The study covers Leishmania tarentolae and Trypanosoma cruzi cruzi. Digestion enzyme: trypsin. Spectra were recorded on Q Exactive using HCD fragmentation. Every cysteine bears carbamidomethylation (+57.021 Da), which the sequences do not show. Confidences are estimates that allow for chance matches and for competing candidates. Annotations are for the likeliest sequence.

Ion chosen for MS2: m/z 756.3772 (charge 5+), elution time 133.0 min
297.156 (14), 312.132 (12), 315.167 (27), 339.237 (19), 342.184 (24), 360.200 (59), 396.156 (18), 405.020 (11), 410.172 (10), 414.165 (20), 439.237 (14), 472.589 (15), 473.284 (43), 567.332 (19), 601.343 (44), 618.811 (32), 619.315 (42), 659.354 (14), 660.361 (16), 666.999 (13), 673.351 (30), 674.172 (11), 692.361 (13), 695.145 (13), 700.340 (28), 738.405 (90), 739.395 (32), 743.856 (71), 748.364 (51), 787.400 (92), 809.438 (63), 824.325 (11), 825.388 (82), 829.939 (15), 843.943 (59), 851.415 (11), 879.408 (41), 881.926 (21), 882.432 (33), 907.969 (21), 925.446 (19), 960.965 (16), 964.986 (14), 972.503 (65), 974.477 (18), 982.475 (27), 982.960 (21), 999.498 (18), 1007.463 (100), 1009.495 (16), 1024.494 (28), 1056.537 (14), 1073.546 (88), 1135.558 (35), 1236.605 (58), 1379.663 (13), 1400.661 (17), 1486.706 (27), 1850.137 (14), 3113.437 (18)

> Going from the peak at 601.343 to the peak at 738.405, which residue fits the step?
The spacing of 137.062 matches histidine (H), whose residue mass is 137.059.

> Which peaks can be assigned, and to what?
- b8, 1007.463
- b13(2+), 787.400
- y6, 738.405
- y9, 1073.546
- y13(2+), 825.388
- y12(2+), 743.856
- y8, 972.503
- y7, 809.438
- y3, 360.200
- b14(2+), 843.943
- y10, 1236.605
- b6, 748.364
- y5, 601.343
- y4, 473.284
- b5, 619.315
- b7, 879.408
- b9, 1135.558
- y14(2+) 13C, 882.432
- y10(2+), 618.811
- b11(2+), 673.351
- y11(2+), 700.340
- int. NSL, 315.167
- y12, 1486.706
- y16(2+), 982.475
- int. LPM, 342.184
- b15(2+), 907.969
- y14(2+), 881.926
- int. YSY, 414.165
- y15(2+), 925.446
- int. KPL, 339.237
- b17-H2O(2+), 999.498
- int. YSY-H2O, 396.156
- int. PLPM, 439.237
- b16(2+), 964.986
- y9-NH3, 1056.537
- int. NSL-H2O, 297.156

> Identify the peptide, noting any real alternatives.
YGRIEEMQKPLPMLQNSLYSYYTYAHQIGQR
Probability correct: 99%

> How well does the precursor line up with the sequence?
Calculated m/z 756.3761 implies an error of +1.4 ppm.

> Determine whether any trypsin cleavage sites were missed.
It contains 1, located after R3.

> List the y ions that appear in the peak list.
y3, y4, y5, y6, y7, y8, y9, y10, y11, y12, y13, y14, y15 and y16.

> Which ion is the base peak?
Peak at m/z 1007.463, assigned b8: the first 8 residues (YGRIEEMQ), charge 1+.